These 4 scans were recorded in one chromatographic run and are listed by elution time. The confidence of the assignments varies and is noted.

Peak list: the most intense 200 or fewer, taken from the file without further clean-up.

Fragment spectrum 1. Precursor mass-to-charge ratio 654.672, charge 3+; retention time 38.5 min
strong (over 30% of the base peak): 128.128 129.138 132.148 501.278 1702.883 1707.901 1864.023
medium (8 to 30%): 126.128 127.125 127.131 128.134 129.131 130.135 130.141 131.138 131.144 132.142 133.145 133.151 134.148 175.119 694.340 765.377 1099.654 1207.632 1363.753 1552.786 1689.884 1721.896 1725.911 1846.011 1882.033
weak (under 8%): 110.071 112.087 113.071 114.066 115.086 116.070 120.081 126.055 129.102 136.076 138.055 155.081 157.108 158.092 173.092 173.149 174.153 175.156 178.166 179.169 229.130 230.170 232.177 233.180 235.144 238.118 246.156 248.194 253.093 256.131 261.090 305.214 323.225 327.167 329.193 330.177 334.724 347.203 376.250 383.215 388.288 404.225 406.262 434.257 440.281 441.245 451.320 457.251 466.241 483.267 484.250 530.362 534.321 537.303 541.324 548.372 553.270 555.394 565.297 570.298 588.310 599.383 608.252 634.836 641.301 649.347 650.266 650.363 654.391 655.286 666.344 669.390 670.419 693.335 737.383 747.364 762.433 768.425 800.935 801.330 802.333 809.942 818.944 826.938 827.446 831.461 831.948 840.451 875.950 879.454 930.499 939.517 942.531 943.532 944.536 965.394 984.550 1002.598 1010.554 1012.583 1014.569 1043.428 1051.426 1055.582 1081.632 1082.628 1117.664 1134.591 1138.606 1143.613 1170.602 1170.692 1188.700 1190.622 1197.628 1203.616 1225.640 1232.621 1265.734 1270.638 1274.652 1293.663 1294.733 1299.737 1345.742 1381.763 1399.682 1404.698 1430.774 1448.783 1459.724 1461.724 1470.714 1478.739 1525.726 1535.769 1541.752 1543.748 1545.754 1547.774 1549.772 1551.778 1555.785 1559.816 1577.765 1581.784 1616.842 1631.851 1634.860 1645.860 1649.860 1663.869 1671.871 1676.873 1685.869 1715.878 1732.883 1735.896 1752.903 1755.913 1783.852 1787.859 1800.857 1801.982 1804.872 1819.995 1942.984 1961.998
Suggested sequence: [TMTpro]-EMEAPK[TMTpro]S[Phospho]PGTAR 99%
Matched intensity: 51%
Annotated peaks: 175.119 [y1], 246.156 [y2], 347.203 [y3], 404.225 [y4], 501.278 [y5], 1197.628 [y8], 634.836 [y9(2+)], 434.257 [b1], 565.297 [b2], 694.340 [b3], 765.377 [b4], 1294.733 [b6], 1461.724 [b7], 157.108 [y1-18], 158.092 [y1-17], 229.130 [y2-17], 329.193 [y3-18], 330.177 [y3-17], 483.267 [y5-18], 484.250 [y5-17], 570.298 [y6-98], 650.266 [y6-18], 1002.598 [y7-98], 1099.654 [y8-98], 1170.692 [y9-98], 1299.737 [y10-98], 1430.774 [y11-98], 747.364 [b4-18], 1363.753 [b7-98], 1541.752 [b8-17], 809.942 [b10-98(2+)], 406.262 [a1], 537.303 [a2], 666.344 [a3], 737.383 [a4], 1961.998 [precursor], 238.118 [int(PGT-18)], 256.131 [int(PGT)], 327.167 [int(PGTA)], 112.087 [imm(R-17)], 305.214 [whole tag], 126.128 [reporter ion], 127.125 [reporter ion], 127.131 [reporter ion], 128.128 [reporter ion], 128.134 [reporter ion], 129.131 [reporter ion], 129.138 [reporter ion], 130.135 [reporter ion], 130.141 [reporter ion], 131.138 [reporter ion], 131.144 [reporter ion], 132.142 [reporter ion], 132.148 [reporter ion], 133.145 [reporter ion], 133.151 [reporter ion], 134.148 [reporter ion]

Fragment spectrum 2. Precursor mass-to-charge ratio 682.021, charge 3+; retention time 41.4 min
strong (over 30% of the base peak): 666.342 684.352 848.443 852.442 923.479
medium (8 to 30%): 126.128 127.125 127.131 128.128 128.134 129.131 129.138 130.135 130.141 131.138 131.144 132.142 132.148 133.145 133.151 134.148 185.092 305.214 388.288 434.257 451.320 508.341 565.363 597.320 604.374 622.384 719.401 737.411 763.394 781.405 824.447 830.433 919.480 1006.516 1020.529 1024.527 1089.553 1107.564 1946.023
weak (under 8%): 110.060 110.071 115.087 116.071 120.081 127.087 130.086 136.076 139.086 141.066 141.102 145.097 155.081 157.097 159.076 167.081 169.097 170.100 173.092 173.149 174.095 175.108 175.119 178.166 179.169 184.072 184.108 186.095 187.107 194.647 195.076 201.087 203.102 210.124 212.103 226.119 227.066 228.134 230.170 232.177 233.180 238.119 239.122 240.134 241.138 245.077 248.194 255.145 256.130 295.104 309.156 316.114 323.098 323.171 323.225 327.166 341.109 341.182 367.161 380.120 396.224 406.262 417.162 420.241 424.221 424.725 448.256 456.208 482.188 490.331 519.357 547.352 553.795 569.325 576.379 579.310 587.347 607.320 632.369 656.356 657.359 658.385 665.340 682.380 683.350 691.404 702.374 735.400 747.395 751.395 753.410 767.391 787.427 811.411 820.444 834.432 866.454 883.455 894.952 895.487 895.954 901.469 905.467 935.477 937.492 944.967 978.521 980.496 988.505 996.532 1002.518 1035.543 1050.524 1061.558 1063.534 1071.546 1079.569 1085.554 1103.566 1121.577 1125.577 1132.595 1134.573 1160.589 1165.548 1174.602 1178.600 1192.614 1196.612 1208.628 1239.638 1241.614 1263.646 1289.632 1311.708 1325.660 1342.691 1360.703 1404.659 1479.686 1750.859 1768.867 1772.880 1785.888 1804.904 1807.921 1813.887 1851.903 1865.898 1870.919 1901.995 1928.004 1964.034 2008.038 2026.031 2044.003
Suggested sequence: [TMTpro]-EYSPAATTAEN[Ammonia-loss]GGGK[TMTpro] 75%
Annotated peaks: 451.320 [y1], 508.341 [y2], 565.363 [y3], 622.384 [y4], 719.401 [y5], 848.443 [y6], 919.480 [y7], 1020.529 [y8], 1121.577 [y9], 1192.614 [y10], 1263.646 [y11], 1360.703 [y12], 434.257 [b1], 597.320 [b2], 684.352 [b3], 781.405 [b4], 852.442 [b5], 923.479 [b6], 1024.527 [b7], 1125.577 [b8], 1196.612 [b9], 1325.660 [b10], 1479.686 [b12], 490.331 [y2-18], 547.352 [y3-18], 604.374 [y4-18], 702.374 [y5-17], 830.433 [y6-18], 901.469 [y7-18], 1002.518 [y8-18], 1103.566 [y9-18], 1174.602 [y10-18], 1342.691 [y12-18], 579.310 [b2-18], 666.342 [b3-18], 763.394 [b4-18], 834.432 [b5-18], 905.467 [b6-18], 1006.516 [b7-18], 1107.564 [b8-18], 1178.600 [b9-18], 1404.659 [b11-18], 406.262 [a1], 569.325 [a2], 656.356 [a3], 753.410 [a4], 824.447 [a5], 895.487 [a6], 996.532 [a7], 141.102 [int(PA-28)], 145.097 [int(AT-28)], 155.081 [int(AT-18)], 157.097 [int(SP-28)], 167.081 [int(SP-18)], 169.097 [int(PA)], 173.092 [int(AT)], 175.108 [int(TT-28)], 185.092 [int(SP)], 201.087 [int(AE)], 203.102 [int(TT)], 227.066 [int(EN[Ammonia-loss])], 238.119 [int(SPA-18)], 240.134 [int(PAA)], 256.130 [int(SPA)], 327.166 [int(SPAA)], 341.109 [int(EN[Ammonia-loss]GG)], 341.182 [int(PAAT)], 136.076 [imm(Y)], 305.214 [whole tag], 126.128 [reporter ion], 127.125 [reporter ion], 127.131 [reporter ion], 128.128 [reporter ion], 128.134 [reporter ion], 129.131 [reporter ion], 129.138 [reporter ion], 130.135 [reporter ion], 130.141 [reporter ion], 131.138 [reporter ion], 131.144 [reporter ion], 132.142 [reporter ion], 132.148 [reporter ion], 133.145 [reporter ion], 133.151 [reporter ion], 134.148 [reporter ion], 170.100 [int(PA) iso1], 174.095 [int(AT) iso1], 186.095 [int(SP) iso1], 239.122 [int(SPA-18) iso1], 241.138 [int(PAA) iso1]

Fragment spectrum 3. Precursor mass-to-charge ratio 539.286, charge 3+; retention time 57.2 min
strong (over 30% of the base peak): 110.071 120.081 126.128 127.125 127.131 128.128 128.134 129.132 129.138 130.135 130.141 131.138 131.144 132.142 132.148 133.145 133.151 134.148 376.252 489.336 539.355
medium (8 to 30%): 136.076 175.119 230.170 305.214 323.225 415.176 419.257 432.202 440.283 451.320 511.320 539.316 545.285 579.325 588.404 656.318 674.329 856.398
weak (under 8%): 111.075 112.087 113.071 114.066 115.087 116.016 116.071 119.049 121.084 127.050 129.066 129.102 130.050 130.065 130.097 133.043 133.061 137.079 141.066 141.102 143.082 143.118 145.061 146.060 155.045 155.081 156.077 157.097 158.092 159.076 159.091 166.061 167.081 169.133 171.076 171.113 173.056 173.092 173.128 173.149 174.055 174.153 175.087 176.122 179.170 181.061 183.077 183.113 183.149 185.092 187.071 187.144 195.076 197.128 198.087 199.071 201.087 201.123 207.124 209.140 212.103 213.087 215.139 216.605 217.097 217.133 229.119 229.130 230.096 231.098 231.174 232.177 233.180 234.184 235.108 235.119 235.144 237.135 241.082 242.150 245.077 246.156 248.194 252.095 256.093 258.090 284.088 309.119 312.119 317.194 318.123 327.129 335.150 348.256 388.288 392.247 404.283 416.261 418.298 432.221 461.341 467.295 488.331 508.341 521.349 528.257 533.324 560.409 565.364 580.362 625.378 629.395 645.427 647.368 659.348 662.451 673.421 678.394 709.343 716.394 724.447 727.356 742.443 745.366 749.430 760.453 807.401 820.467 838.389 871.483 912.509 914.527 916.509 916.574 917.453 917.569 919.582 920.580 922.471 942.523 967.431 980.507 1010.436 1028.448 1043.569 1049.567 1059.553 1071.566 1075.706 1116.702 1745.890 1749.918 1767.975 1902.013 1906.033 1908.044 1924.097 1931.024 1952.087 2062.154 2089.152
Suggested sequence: [TMTpro]-ALVGDE[Dehydrated]AELPC[Carbamidomethyl]R 80%
Annotated peaks: 175.119 [y1], 335.150 [y2], 432.202 [y3], 216.605 [y3(2+)], 545.285 [y4], 674.329 [y5], 745.366 [y6], 856.398 [y7], 1028.448 [y9], 376.252 [b1], 489.336 [b2], 588.404 [b3], 645.427 [b4], 760.453 [b5], 871.483 [b6], 942.523 [b7], 1071.566 [b8], 158.092 [y1-17], 318.123 [y2-17], 415.176 [y3-17], 528.257 [y4-17], 656.318 [y5-18], 727.356 [y6-18], 838.389 [y7-18], 1010.436 [y9-18], 742.443 [b5-18], 348.256 [a1], 461.341 [a2], 560.409 [a3], 914.527 [a7], 1043.569 [a8], 284.088 [int(GDE[Dehydrated])], 312.119 [int(E[Dehydrated]AE)], 112.087 [imm(R-17)], 133.043 [imm(C(cam))], 305.214 [whole tag], 126.128 [reporter ion], 127.125 [reporter ion], 127.131 [reporter ion], 128.128 [reporter ion], 128.134 [reporter ion], 129.132 [reporter ion], 129.138 [reporter ion], 130.135 [reporter ion], 130.141 [reporter ion], 131.138 [reporter ion], 131.144 [reporter ion], 132.142 [reporter ion], 132.148 [reporter ion], 133.145 [reporter ion], 133.151 [reporter ion], 134.148 [reporter ion], 176.122 [y1 iso1]

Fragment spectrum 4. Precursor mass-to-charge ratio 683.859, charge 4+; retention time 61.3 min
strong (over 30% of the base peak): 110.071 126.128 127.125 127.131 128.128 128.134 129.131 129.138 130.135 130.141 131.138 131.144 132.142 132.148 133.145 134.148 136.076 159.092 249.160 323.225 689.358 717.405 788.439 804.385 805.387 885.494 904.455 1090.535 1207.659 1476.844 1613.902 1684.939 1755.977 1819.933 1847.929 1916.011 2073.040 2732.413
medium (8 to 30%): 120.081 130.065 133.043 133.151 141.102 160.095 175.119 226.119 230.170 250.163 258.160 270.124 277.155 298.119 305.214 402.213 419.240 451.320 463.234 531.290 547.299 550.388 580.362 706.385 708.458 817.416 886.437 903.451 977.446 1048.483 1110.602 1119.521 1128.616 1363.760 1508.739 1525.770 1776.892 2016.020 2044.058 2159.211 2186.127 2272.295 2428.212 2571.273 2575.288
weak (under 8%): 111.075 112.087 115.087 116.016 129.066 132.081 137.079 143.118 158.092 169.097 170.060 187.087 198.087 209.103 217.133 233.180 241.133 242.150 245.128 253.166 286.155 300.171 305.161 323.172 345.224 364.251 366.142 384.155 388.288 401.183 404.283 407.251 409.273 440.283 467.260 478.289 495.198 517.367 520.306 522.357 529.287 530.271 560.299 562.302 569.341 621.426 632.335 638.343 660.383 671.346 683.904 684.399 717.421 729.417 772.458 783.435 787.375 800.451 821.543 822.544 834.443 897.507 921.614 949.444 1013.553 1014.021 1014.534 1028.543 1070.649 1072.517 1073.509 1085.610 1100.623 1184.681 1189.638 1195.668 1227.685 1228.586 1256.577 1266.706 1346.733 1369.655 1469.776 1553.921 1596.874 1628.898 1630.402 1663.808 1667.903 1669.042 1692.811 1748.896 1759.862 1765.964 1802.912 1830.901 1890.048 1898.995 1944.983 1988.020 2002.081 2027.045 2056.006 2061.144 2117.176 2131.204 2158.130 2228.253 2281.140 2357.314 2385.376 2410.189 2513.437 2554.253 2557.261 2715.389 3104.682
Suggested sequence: [TMTpro]-QWSQ[Ammonia-loss]C[Carbamidomethyl]AAHLRPPGAPAGLQPFR 50%; or [TMTpro]-Q[Ammonia-loss]WSQC[Carbamidomethyl]AAHLRPPGAPAGLQPFR 25%
These differ only in where the modification sits.
Annotated peaks (top candidate): 175.119 [y1], 419.240 [y3], 547.299 [y4], 660.383 [y5], 717.405 [y6], 788.439 [y7], 885.494 [y8], 1013.553 [y10], 1110.602 [y11], 1207.659 [y12], 1363.760 [y13], 1476.844 [y14], 1613.902 [y15], 1684.939 [y16], 1755.977 [y17], 1916.011 [y18], 2027.045 [y19], 1014.021 [y19(2+)], 706.385 [b3], 817.416 [b4], 977.446 [b5], 1048.483 [b6], 1119.521 [b7], 1256.577 [b8], 1369.655 [b9], 1525.770 [b10], 1776.892 [b13], 1847.929 [b14], 1944.983 [b15], 2016.020 [b16], 2073.040 [b17], 2186.127 [b18], 158.092 [y1-17], 305.161 [y2-17], 402.213 [y3-17], 529.287 [y4-18], 530.271 [y4-17], 1346.733 [y13-17], 1596.874 [y15-17], 1667.903 [y16-17], 1898.995 [y18-17], 689.358 [b3-17], 1508.739 [b10-17], 1759.862 [b13-17], 1830.901 [b14-17], 2056.006 [b17-17], 1228.586 [a8], 1748.896 [a13], 1819.933 [a14], 1988.020 [a16], 2158.130 [a18], 2732.413 [precursor], 129.066 [int(GA)], 141.102 [int(AP-28)], 169.097 [int(AP)], 209.103 [int(AH)], 217.133 [int(PF-28)], 226.119 [int(QP)], 242.150 [int(LQ)], 245.128 [int(PF)], 323.172 [int(PPGA)], 407.251 [int(HLR)], 467.260 [int(PAGLQ)], 478.289 [int(AHLR)], 110.071 [imm(H)], 112.087 [imm(R-17)], 120.081 [imm(F)], 133.043 [imm(C(cam))], 159.092 [imm(W)], 305.214 [whole tag], 126.128 [reporter ion], 127.125 [reporter ion], 127.131 [reporter ion], 128.128 [reporter ion], 128.134 [reporter ion], 129.131 [reporter ion], 129.138 [reporter ion], 130.135 [reporter ion], 130.141 [reporter ion], 131.138 [reporter ion], 131.144 [reporter ion], 132.142 [reporter ion], 132.148 [reporter ion], 133.145 [reporter ion], 133.151 [reporter ion], 134.148 [reporter ion], 111.075 [imm(H) iso1], 160.095 [imm(W) iso1]

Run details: The material is from Rattus norvegicus. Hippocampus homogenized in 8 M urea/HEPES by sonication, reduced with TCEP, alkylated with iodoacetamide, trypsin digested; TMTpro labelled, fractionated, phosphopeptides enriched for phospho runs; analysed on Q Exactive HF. Proteins were subjected to digestion with trypsin. The instrument was Q Exactive HF.